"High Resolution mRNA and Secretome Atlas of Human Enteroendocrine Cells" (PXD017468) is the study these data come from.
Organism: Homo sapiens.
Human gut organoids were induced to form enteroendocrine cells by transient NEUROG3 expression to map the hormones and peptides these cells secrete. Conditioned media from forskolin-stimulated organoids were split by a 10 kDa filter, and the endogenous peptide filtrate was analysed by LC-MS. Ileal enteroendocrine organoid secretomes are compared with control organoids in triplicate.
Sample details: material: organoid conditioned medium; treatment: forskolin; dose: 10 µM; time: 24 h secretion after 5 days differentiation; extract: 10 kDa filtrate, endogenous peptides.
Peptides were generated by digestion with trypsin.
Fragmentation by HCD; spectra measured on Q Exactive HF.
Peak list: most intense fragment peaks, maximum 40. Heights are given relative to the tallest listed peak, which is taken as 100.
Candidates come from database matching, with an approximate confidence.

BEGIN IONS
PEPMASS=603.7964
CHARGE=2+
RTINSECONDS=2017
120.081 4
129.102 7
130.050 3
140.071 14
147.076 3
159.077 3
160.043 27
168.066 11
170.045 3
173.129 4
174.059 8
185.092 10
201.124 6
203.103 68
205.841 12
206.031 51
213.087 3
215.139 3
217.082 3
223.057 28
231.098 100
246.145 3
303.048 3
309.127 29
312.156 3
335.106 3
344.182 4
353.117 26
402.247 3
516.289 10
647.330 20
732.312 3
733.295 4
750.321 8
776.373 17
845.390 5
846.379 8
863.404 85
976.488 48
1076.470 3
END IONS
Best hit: TEISEMNRNI
Certainty: confident
Modified residues: none
Molecular formula: C48H83N15O19S
Calculated mass: 1205.5710 Da
Precursor mass error: +6.0 ppm
Intensity explained: 59%
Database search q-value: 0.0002
Protein match: Keratin, type II cytoskeletal 8 (KRT8, P05787)
Protein's organism: Homo sapiens
Peptide ends: one end was not made by the enzyme
Residues the ladder does not order: T1-E2, N9-I10
Identified fragments: 231.10: b2; 863.40: y7; 203.10: a2; 976.49: y8; 647.33: y5; 776.37: y6; 516.29: y4; 846.38: y7-NH3; 201.12: internal IS; 845.39: y7-H2O; 344.18: b3; 173.13: internal IS-CO; 217.08: internal SE; 402.25: y3; 213.09: b2-H2O; 246.15: y2